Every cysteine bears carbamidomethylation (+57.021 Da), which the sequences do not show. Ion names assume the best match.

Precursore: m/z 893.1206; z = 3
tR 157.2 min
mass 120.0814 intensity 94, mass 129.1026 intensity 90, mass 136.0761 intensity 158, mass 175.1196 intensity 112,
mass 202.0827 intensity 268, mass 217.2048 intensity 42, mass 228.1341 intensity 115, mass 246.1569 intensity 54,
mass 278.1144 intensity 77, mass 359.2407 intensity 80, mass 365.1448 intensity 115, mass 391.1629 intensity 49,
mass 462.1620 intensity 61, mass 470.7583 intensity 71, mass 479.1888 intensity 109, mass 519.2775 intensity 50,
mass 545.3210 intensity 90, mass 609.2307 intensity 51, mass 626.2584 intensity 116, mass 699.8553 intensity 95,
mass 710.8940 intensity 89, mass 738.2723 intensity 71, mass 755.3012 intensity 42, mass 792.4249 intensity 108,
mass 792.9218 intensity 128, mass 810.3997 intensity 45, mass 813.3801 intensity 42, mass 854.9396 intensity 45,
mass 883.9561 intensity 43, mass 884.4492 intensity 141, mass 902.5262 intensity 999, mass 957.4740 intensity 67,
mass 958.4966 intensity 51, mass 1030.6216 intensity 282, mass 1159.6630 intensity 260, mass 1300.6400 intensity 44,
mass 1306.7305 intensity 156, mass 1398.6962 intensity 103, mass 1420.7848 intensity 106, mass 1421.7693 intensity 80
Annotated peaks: 120.0814: F immonium; 129.1026: y1-H2O; 470.7583: b9-H2O++; 519.2775: b4; 699.8553: y14++; 810.3997: y8; 957.4740: y9; 1398.6962: y14
What it could be:
1. RHPQPLAASFSSPGSSLFSSLSSAMK (confidence 0.60)
2. other (confidence 0.40)

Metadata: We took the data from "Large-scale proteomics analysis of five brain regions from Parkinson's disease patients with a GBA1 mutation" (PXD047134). organism=Homo sapiens. The protease here was trypsin. MS/MS on Q Exactive HF, fragmentation by HCD.